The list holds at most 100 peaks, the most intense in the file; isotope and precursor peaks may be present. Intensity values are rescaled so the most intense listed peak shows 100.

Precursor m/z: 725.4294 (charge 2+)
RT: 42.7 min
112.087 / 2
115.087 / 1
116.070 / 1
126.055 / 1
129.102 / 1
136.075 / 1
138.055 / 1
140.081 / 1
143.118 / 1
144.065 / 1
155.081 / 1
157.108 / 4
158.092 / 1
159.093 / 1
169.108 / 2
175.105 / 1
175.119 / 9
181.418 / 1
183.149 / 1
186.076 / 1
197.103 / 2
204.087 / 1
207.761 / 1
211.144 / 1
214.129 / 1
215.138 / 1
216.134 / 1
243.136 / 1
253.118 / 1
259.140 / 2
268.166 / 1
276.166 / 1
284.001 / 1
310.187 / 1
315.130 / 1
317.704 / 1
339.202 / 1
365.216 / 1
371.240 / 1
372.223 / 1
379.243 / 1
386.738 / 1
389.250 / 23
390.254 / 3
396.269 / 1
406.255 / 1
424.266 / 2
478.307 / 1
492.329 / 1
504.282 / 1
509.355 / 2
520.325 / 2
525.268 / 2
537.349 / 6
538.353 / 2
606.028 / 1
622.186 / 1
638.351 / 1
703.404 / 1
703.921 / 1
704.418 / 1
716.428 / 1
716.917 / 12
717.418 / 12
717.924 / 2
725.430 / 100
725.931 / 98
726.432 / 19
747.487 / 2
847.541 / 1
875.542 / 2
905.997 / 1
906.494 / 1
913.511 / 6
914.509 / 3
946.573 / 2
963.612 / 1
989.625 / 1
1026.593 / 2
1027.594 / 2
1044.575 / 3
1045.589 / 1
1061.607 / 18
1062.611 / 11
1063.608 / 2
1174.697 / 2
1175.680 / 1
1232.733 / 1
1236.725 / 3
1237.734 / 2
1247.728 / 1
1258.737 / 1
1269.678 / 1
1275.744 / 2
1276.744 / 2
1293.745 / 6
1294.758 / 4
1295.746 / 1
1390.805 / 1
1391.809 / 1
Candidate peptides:
#1 RGPILPLQAN(+0.98)LTR (0.99)
Molecular formula: C64H112N20O18
Calculated mass: 1448.8463 Da
Mass error: -1.4 ppm
Cleavages seen: 11 of 12
Protein: Cyclic AMP-responsive element-binding protein 3 (CREB3, O43889)
Location: 339-351
Taxon: Homo sapiens
Observed mass: 1448.844 Da
Fragment assignments: y1 = 175.119, y2 = 276.166, y3 = 389.250, y4 = 504.282, y8 = 913.511, y9 = 1026.593, y11 = 1236.725, y12 = 1293.745, b2 = 214.129, b4 = 424.266, b5 = 537.349, b6^2 = 317.704, b7 = 747.487, b8 = 875.542, b9 = 946.573, b10 = 1061.607, b11 = 1174.697, b12 = 1275.744, y1-H2O = 157.108, y1-NH3 = 158.092, y2-NH3 = 259.140, y3-H2O = 371.240, y3-NH3 = 372.223, b2-NH3 = 197.103, b4-H2O = 406.255, b5-NH3 = 520.325, b10-NH3 = 1044.575, a4 = 396.269, a5 = 509.355, precursor-H2O^2 = 716.428, precursor-NH3^2 = 716.917, precursor^2 = 725.430, int(GP) = 155.081, int(PI-CO) = 183.149, int(PI) = 211.144, int(LT) = 215.138, int(GPI) = 268.166, int(QAN(+0.98)) = 315.130, int(PLQ) = 339.202, int(PLQAN(+0.98)) = 525.268, int(PLQAN(+0.98)L) = 638.351, imm R-NH3 = 112.087, y3 13C = 390.254, b5 13C = 538.353, precursor-NH3^2 13C = 717.418, precursor-NH3^2 13C2 = 717.924, precursor^2 13C = 725.931, precursor^2 13C2 = 726.432, y8 13C = 914.509, y9 13C = 1027.594, b10 13C = 1062.611, b10 13C2 = 1063.608, y11 13C = 1237.734, b12 13C = 1276.744, y12 13C = 1294.758

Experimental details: The sample was sourced from Homo sapiens. Precursor fragmentation: HCD.